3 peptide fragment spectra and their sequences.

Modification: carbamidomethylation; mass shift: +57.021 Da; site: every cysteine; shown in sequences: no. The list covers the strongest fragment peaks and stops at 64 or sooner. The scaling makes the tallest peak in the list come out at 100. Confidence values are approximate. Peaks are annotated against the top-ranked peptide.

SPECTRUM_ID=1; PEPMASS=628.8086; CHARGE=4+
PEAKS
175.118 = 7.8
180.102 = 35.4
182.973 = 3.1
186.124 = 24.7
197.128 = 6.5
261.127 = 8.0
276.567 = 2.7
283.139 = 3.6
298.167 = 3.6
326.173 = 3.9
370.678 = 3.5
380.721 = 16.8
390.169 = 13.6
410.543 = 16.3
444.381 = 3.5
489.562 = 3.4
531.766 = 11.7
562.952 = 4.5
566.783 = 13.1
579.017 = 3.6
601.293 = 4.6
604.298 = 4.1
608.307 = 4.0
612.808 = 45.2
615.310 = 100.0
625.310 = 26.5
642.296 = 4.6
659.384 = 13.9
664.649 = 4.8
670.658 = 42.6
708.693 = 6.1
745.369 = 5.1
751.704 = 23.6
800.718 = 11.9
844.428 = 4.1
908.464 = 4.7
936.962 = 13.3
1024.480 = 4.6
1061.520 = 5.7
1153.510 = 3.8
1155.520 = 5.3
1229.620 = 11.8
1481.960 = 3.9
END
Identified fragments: 175.118 (y1 +R), 659.384 (y6), 380.721 (y7^2+ +T), 1061.520 (y10 +GDE), 566.783 (y11^2+ +A), 1229.620 (y12 +P), 615.310 (y12^2+), 410.543 (y12^3+), 562.952 (y18^3+), 936.962 (y20^2+ +GE), 670.658 (y21^3+ +H), 261.127 (b2 +LM(ox)), 390.169 (b3 +E), 1155.520 (b12), 642.296 (b13^2+ +K), 197.128 (b2-CH4SO), 326.173 (b3-CH4SO), 612.808 (prec-CH4SO^4+), 186.124 (int(GK))
Best match: LM(ox)ELHGEGGGTGKPAGDETGAKVER (99%)

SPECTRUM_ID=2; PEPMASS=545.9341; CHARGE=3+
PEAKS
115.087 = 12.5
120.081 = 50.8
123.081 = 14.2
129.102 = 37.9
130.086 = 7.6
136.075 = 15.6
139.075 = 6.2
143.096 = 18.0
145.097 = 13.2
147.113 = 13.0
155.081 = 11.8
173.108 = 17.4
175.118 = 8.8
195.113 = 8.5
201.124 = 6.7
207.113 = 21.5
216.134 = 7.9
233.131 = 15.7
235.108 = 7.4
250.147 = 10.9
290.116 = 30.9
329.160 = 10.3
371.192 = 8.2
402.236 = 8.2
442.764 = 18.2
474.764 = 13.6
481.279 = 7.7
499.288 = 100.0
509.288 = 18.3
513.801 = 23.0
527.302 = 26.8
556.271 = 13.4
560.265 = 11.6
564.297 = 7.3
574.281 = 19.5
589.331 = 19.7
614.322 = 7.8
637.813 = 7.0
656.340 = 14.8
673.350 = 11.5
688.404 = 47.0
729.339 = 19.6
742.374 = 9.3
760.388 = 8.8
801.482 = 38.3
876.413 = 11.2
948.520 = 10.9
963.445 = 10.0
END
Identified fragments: 147.113 (y1 +K), 402.236 (y4 +PSA), 499.288 (y5 +P), 250.147 (y5^2+), 614.322 (y6 +D), 729.339 (y7 +D), 876.413 (y8 +F), 963.445 (y9 +S), 216.134 (b2 +SK), 574.281 (b6), 673.350 (b7 +V), 760.388 (b8 +S), 129.102 (y1-H2O), 130.086 (y1-NH3), 201.124 (y2-NH3), 481.279 (y5-H2O), 556.271 (b6-H2O), 742.374 (b8-H2O), 120.081 (imm F)
Best match: SKGEATVSFDDPPSAK (99%)

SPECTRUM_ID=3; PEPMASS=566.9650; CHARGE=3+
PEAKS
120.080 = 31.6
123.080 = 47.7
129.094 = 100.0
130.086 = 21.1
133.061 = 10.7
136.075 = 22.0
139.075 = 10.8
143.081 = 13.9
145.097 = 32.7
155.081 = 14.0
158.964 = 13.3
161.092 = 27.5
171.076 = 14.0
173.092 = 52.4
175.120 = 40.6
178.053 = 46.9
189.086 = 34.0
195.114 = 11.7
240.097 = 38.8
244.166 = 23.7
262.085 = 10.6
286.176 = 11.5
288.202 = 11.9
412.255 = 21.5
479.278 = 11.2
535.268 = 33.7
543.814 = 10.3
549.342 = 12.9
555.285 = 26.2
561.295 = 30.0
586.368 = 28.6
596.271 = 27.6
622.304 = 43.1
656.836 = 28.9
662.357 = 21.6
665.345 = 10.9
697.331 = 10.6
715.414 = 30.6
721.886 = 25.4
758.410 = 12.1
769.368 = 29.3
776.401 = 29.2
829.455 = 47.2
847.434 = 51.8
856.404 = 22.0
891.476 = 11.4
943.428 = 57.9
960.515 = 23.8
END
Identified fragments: 175.120 (y1 +R), 288.202 (y2 +L), 586.368 (y5 +NAL), 715.414 (y6 +E), 829.455 (y7 +N), 479.278 (y8^2+ +K), 665.345 (y11^2+ +EDQ), 721.886 (y12^2+ +I), 656.836 (y11-NH3^2+), 240.097 (b2-NH3), 596.271 (b5-H2O), 561.295 (prec-NH3^3+), 412.255 (int(NALL))
Best match: QQIEDQKNENALLR (99%)

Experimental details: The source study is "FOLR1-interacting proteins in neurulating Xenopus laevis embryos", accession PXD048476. Organism(s): Xenopus laevis. Proteins were proteolysed with trypsin. The data come from Q Exactive.